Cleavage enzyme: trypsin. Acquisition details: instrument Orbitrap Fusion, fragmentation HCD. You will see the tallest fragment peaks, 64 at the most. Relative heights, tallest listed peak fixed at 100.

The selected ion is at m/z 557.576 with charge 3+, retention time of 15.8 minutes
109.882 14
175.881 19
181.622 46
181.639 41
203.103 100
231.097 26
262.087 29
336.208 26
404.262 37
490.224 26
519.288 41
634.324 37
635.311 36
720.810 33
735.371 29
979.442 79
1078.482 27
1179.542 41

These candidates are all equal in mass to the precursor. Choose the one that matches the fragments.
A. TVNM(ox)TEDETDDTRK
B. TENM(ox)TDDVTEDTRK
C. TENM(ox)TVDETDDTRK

C
The b and y ion matches total 6 for A, 6 for B and 10 for C.

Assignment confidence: very strong
Peak assignments: 404.26 y3; 519.29 y4; 634.32 y5; 735.37 y6; 979.44 y8; 490.22 y8^2; 1078.48 y9; 1179.54 y10; 720.81 y12^2; 231.10 b2; 203.10 a2; 262.09 NM(ox) internal